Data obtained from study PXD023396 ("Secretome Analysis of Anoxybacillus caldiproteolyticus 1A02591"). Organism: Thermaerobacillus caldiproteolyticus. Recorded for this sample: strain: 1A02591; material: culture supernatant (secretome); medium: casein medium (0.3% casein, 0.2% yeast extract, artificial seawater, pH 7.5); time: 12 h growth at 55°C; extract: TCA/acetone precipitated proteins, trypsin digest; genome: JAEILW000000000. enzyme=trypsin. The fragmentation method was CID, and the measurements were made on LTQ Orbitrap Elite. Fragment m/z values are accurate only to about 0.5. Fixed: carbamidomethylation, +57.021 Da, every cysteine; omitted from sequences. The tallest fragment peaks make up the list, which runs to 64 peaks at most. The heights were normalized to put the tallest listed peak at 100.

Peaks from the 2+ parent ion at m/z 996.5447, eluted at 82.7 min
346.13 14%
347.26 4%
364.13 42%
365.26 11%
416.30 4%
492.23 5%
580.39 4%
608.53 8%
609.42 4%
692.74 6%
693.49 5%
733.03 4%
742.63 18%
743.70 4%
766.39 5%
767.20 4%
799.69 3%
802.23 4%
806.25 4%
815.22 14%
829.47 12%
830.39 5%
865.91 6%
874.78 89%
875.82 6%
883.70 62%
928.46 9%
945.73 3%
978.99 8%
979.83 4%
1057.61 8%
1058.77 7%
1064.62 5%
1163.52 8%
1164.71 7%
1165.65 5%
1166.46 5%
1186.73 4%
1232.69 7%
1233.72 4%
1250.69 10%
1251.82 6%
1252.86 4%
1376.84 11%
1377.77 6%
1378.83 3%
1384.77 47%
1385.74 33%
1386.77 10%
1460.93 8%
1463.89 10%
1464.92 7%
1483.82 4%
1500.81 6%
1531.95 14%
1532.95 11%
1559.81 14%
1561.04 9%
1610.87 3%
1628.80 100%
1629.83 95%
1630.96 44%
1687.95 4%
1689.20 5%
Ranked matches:
1. LIHPFPTEEVSPLVQSAK - almost certain
Elemental formula: C92H146N22O27
Mass error: +1.0 ppm
Cleavages seen: 12 of 17
Measured neutral mass: 1991.075 Da
Stretches of unproven order: P6-T7, P12-L13, S16-K18
Annotation:
y15+ 1628.80
y15+ isotope 1629.83
y16-H2O++ 874.78
y16++ 883.70
y13+ 1384.77
b3+ 364.13
y13+ isotope 1385.74
y7+ 742.63
y14+ 1531.95
b3-H2O+ 346.13
b14+ 1559.81
y15++ 815.22
y8+ 829.47
y14+ isotope 1532.95
b3+ isotope 365.26
b11+ 1250.69
y9+ 928.46
b5+ 608.53
y10+ 1057.61
b13+ 1460.93
b10+ 1163.52
b10+ isotope 1164.71
b11-H2O+ 1232.69
b11+ isotope 1251.82
b9+ 1064.62
y8+ isotope 830.39
y14++ 766.39
b11-H2O+ isotope 1233.72
y11+ 1186.73
a5+ 580.39
b5+ isotope 609.42
b15+ 1687.95
y7+ isotope 743.70
y4-NH3+ 416.30
y15-H2O+ 1610.87